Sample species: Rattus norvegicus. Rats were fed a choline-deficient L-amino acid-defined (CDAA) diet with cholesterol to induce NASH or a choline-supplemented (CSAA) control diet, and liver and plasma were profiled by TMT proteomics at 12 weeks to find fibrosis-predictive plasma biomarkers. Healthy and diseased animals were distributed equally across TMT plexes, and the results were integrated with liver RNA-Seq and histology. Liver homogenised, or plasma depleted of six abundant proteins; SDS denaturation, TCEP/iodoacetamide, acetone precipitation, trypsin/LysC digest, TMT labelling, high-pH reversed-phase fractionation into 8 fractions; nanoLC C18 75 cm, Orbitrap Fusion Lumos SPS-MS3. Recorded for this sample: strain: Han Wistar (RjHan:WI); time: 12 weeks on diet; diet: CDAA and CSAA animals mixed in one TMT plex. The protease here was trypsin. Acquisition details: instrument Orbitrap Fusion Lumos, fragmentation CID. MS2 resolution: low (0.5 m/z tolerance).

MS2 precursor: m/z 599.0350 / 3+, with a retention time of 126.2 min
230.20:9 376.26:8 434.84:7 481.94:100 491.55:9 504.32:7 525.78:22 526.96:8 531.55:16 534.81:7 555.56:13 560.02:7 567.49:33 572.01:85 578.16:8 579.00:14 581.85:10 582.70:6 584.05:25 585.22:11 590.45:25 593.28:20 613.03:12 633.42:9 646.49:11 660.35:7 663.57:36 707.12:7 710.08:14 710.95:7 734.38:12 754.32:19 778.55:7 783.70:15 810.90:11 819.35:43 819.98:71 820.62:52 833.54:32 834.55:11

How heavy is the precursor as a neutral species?
M = (m/z − 1.00728) × 3 = 1794.083 Da.

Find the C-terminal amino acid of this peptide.
Lysine (K)

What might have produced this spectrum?
(tmt)-FLK(tmt)DVTEQK(tmt)
Probability correct: 98%

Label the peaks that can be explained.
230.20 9 unknown
376.26 8 y1
434.84 7 unknown
481.94 100 b4++
491.55 9 unknown
504.32 7 y2
525.78 22 unknown
526.96 8 unknown
531.55 16 b5++
534.81 7 unknown
555.56 13 unknown
560.02 7 unknown
567.49 33 unknown
572.01 85 unknown
578.16 8 unknown
579.00 14 unknown
581.85 10 b6++
582.70 6 unknown
584.05 25 unknown
585.22 11 unknown
590.45 25 unknown
593.28 20 precursor-H2O+++
613.03 12 unknown
633.42 9 y3
646.49 11 b7++
660.35 7 unknown
663.57 36 unknown
707.12 7 unknown
710.08 14 y8++
710.95 7 unknown
734.38 12 y4
754.32 19 unknown
778.55 7 unknown
783.70 15 unknown
810.90 11 unknown
819.35 43 a3
819.98 71 unknown
820.62 52 unknown
833.54 32 y5
834.55 11 y5 13C